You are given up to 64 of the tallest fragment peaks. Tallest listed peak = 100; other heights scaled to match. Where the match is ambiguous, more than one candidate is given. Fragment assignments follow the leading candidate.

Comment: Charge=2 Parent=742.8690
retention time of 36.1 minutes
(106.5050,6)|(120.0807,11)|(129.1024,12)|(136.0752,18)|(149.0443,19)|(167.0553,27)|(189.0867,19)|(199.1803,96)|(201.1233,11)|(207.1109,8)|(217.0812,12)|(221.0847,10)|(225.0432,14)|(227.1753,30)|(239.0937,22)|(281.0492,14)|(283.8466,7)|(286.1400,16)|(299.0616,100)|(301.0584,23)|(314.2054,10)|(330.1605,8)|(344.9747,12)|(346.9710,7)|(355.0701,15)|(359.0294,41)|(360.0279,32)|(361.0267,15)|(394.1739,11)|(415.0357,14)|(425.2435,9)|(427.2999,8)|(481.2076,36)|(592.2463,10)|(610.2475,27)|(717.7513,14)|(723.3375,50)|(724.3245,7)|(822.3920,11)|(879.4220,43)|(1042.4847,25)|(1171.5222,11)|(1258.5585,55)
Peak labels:
- 394.1739: y3
- 481.2076: y4
- 610.2475: y5
- 723.3375: y6
- 822.3920: y7
- 879.4220: y8
- 1042.4847: y9
- 1171.5222: y10
- 1258.5585: y11
- 227.1753: b2
- 314.2054: b3
- 129.1024: y1-H2O
- 592.2463: y5-H2O
- 425.2435: b4-H2O
- 199.1803: a2
- 189.0867: internal SE-CO
- 201.1233: internal IS
- 217.0812: internal SE
- 136.0752: imm Y
Possible sequences:
1. IISEYGVIESC(cam)SK (prob. 0.99)
Mods: carbamidomethylation on C11
Molecular formula: C64H105N15O23S
Calculated mass: 1483.7228 Da
Explained intensity: 52%
Bond coverage: 9 of 12
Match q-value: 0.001
Neutral mass: 1483.723 Da

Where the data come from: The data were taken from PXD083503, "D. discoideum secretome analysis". The sample derives from Dictyostelium discoideum. The enzyme used for digestion was trypsin. The instrument was Q Exactive.